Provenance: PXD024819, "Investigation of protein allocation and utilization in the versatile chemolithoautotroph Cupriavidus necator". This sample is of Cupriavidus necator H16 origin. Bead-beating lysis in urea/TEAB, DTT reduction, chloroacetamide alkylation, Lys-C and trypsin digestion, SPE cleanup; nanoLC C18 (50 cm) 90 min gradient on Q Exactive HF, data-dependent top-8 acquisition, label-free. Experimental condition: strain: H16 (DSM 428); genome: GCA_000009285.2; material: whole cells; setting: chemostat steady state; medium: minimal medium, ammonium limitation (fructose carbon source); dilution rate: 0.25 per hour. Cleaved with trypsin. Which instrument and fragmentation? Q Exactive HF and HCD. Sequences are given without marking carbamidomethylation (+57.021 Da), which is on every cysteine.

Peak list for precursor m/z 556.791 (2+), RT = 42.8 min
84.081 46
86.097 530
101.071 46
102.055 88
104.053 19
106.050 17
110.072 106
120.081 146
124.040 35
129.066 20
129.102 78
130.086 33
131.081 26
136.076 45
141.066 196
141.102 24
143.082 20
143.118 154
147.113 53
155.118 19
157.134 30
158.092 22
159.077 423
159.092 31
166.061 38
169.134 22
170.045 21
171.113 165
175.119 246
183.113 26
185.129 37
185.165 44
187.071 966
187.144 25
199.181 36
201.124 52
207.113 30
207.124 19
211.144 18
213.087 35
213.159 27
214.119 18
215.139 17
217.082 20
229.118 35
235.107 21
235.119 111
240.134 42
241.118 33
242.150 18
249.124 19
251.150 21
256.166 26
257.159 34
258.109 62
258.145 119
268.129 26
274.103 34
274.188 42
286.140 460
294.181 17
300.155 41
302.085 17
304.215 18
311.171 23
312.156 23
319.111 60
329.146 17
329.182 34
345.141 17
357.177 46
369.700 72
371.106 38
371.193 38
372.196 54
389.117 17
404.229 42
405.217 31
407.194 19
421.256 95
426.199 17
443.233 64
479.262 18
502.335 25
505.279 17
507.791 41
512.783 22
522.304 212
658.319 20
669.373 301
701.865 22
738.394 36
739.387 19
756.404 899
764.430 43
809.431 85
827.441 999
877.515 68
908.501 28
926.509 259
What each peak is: 175.119 y1 +R, 274.188 y2 +V, 421.256 y3 +F, 522.304 y4 +T, 669.373 y5 +F, 756.404 y6 +S, 827.441 y7 +A, 926.509 y8 +V, 187.071 b2 +GE, 286.140 b3 +V, 357.177 b4 +A, 158.092 y1-NH3, 257.159 y2-NH3, 404.229 y3-NH3, 505.279 y4-NH3, 738.394 y6-H2O, 369.700 y6-H2O(2+), 809.431 y7-H2O, 405.217 y7-H2O(2+), 908.501 y8-H2O, 268.129 b3-H2O, 426.199 b5-H2O, 159.077 a2, 258.145 a3, 329.182 a4, 143.118 int VA-CO, 171.113 int VA, 201.124 int EV-CO, 207.113 int SF-CO, 229.118 int EV, 235.107 int SF, 249.124 int FT, 300.155 int EVA, 407.194 int ASFT, 102.055 imm(E), 120.081 imm(F)
Likeliest peptide: GEVASFTFVR
ID confidence: 0.99
Modified residues: none
Elemental formula: C51H77N13O15
Calculated monoisotopic mass: 1111.5662 Da
Share of listed intensity explained: 69%
Species: Cupriavidus necator
Measured neutral mass: 1111.567 Da